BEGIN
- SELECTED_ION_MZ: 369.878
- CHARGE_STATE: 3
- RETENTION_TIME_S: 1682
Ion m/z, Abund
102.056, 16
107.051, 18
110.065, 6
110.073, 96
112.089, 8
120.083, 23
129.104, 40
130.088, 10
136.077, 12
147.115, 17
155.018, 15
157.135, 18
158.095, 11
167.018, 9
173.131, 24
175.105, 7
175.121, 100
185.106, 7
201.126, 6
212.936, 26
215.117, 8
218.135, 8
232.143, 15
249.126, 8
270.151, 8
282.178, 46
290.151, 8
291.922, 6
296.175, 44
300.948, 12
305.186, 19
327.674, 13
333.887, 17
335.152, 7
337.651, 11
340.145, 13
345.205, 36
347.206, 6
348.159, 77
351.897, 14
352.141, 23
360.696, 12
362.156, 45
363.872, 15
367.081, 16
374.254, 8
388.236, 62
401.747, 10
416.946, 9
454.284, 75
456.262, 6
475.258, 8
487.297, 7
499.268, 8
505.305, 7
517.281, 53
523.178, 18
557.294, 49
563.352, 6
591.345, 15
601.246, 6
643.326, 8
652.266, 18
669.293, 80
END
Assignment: [Formyl]-RVIGHEGVGR, likely
Observed mass: 1106.612 Da
Assignments: y1 175.121, y2 232.143, y4 388.236, y5 517.281, y6²⁺ 327.674, b1 185.106, b4 454.284, b5 591.345, b5²⁺ 296.175, b6²⁺ 360.696, y1-NH3 158.095, y2-NH3 215.117, y5-H2O 499.268, a5 563.352, parent-H2O³⁺ 363.872, imm. E 102.056, imm. H 110.073, imm. R-NH3 112.089

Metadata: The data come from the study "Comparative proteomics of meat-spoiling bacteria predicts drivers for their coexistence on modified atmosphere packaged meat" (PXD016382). Recorded for this sample: material: bacterial cells; medium: meat simulation medium; time: exponential growth phase. Proteolysis was carried out with trypsin. Peptides were fragmented with HCD and the spectra were recorded on Q Exactive HF-X.